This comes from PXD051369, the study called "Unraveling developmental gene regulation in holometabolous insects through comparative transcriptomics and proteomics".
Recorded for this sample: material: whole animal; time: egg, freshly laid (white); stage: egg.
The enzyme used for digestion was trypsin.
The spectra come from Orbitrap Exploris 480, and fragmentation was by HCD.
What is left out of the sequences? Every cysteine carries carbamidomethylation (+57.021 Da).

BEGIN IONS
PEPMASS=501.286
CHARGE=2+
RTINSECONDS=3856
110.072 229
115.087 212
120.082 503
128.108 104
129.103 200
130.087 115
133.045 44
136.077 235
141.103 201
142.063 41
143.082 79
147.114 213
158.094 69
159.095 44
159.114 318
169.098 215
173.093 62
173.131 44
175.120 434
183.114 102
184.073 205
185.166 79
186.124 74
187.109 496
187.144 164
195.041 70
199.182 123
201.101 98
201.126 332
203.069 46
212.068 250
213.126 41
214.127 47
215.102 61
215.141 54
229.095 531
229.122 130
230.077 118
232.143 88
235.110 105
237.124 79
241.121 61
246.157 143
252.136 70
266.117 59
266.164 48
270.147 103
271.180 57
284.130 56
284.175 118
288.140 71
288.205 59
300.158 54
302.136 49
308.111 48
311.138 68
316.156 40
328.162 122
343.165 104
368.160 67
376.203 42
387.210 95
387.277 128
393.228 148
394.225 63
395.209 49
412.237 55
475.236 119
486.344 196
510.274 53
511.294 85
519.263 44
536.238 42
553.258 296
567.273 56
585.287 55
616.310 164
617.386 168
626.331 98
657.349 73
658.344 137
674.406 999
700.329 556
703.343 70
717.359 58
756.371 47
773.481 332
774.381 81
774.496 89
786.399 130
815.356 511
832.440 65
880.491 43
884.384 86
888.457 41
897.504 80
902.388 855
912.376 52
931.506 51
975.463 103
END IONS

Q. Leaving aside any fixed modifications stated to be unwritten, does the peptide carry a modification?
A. Nope.

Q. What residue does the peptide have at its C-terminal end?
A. R (arginine).

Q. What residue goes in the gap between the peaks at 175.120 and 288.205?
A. Gap of 113.085 observed, consistent with residue mass 113.084 for leucine or isoleucine (L/I).

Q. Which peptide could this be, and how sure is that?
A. NNVGMVVIR
Match confidence: 99%

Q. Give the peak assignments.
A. 175.12 = y1+ | 288.21 = y2+ | 387.28 = y3+ | 486.34 = y4+ | 617.39 = y5+ | 674.41 = y6+ | 773.48 = y7+ | 229.10 = b2+ | 328.16 = b3+ | 158.09 = y1-NH3+ | 271.18 = y2-NH3+ | 212.07 = b2-NH3+ | 311.14 = b3-NH3+ | 368.16 = b4-NH3+ | 201.10 = a2+ | 288.14 = int(VGM) | 387.21 = int(VGMV)
Likely interfering peptide: VSDFCFAR (2+), giving 187.11 = b2+ | 246.16 = y2+ | 302.14 = b3+ | 393.23 = y3+ | 553.26 = y4+ | 700.33 = y5+ | 815.36 = y6+ | 902.39 = y7+